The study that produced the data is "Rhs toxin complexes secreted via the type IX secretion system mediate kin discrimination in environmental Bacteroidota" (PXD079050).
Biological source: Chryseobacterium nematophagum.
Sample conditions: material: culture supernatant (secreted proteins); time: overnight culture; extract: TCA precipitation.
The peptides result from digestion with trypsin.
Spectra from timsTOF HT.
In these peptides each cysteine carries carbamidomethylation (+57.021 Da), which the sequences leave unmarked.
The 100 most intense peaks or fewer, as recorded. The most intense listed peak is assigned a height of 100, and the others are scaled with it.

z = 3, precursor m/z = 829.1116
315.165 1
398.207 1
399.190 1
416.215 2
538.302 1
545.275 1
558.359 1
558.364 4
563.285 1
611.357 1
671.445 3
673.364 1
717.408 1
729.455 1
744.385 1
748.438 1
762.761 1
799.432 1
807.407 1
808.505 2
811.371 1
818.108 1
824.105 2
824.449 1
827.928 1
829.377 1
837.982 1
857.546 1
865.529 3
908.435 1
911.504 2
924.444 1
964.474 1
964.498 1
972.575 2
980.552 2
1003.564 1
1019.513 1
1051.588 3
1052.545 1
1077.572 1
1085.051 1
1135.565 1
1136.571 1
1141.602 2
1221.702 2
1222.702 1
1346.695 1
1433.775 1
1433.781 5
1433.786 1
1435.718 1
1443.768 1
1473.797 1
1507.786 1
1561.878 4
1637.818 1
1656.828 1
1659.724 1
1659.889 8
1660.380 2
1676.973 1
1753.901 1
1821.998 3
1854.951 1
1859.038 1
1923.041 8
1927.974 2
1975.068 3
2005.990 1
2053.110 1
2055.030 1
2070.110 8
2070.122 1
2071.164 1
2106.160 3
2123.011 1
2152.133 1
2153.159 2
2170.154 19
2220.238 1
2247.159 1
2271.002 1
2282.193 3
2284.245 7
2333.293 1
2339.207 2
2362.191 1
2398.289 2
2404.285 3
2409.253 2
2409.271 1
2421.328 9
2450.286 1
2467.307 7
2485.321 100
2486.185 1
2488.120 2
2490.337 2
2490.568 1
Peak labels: 315.165 -> b3; 398.207 -> b4-H2O; 399.190 -> b4-NH3; 416.215 -> b4; 545.275 -> b5-H2O; 558.359 -> y6; 563.285 -> b5; 611.357 -> y13^2; 671.445 -> y7; 744.385 -> b14-H2O^2; 808.505 -> y8; 811.371 -> b7; 837.982 -> y17^2; 865.529 -> y9; 911.504 -> y18^2; 924.444 -> b8; 964.474 -> b18^2; 980.552 -> y10; 1019.513 -> b20-H2O^2; 1051.588 -> y11; 1052.545 -> b9; 1077.572 -> y21-NH3^2; 1085.051 -> b21^2; 1141.602 -> b22^2; 1221.702 -> y13; 1222.702 -> y13 iso1; 1433.775 -> y15; 1561.878 -> y16; 1821.998 -> y18; 1859.038 -> y19-CH4SO; 1923.041 -> y19; 1927.974 -> b18; 2053.110 -> y20-NH3; 2070.110 -> y20; 2153.159 -> y21-H2O; 2220.238 -> y22-CH4SO; 2282.193 -> b22; 2284.245 -> y22; 2339.207 -> b23; 2398.289 -> y23; 2485.321 -> precursor
First choice: SNITFTM[Oxidation]IKPDAVADGHIGAILGK
Estimated confidence: firm
Could also be: none found
Formula: C110H181N29O34S | Precursor mass error: +3.3 ppm | Share of listed intensity explained: 62% | Bond coverage: 19 of 23 | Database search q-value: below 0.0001 | Protein match: Nucleoside diphosphate kinase (ndk, A0A3M7TFE8)